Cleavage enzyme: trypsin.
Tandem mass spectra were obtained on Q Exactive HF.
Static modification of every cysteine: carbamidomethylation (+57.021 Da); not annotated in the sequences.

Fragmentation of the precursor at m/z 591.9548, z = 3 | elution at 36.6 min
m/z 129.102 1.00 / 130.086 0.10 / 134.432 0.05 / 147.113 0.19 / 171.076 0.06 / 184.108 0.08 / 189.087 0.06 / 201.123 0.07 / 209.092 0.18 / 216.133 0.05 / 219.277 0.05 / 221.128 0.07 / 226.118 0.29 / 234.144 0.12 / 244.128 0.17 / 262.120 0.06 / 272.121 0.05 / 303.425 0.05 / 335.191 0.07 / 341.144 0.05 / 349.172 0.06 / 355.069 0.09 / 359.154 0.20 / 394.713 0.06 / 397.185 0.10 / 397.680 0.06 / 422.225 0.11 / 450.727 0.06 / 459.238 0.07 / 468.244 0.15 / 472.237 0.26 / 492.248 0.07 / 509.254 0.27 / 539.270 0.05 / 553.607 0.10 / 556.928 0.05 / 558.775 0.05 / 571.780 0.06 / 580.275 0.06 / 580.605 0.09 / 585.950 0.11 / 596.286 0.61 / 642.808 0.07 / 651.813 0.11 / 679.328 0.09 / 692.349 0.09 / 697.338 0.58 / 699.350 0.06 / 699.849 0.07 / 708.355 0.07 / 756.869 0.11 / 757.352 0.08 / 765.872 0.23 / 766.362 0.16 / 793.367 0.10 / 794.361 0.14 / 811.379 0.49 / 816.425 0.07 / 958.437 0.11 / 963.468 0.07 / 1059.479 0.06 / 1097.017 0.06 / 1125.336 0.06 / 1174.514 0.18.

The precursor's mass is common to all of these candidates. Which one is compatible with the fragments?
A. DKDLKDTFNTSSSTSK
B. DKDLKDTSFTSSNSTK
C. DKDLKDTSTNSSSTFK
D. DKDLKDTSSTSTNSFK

A fits best. The counts of b and y ions that match are 21 for A, 12 for B, 11 for C and 12 for D.

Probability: 0.99
Marked peaks: 147.113 (y1); 234.144 (y2); 335.191 (y3); 422.225 (y4); 509.254 (y5); 596.286 (y6); 697.338 (y7); 349.172 (y7^2+); 811.379 (y8); 958.437 (y9); 1059.479 (y10); 1174.514 (y11); 651.813 (y12^2+); 708.355 (y13^2+); 765.872 (y14^2+); 553.607 (y15^3+); 244.128 (b2); 359.154 (b3); 472.237 (b4); 816.425 (b7); 963.468 (b8); 539.270 (b9^2+); 129.102 (y1-H2O); 130.086 (y1-NH3); 679.328 (y7-H2O); 793.367 (y8-H2O); 794.361 (y8-NH3); 397.185 (y8-H2O^2+); 397.680 (y8-NH3^2+); 642.808 (y12-H2O^2+); 699.350 (y13-H2O^2+); 699.849 (y13-NH3^2+); 756.869 (y14-H2O^2+); 757.352 (y14-NH3^2+); 226.118 (b2-H2O); 341.144 (b3-H2O); 171.076 (b3-H2O^2+); 216.133 (a2); 585.950 (precursor-H2O^3+); 189.087 (TS internal); 262.120 (FN internal)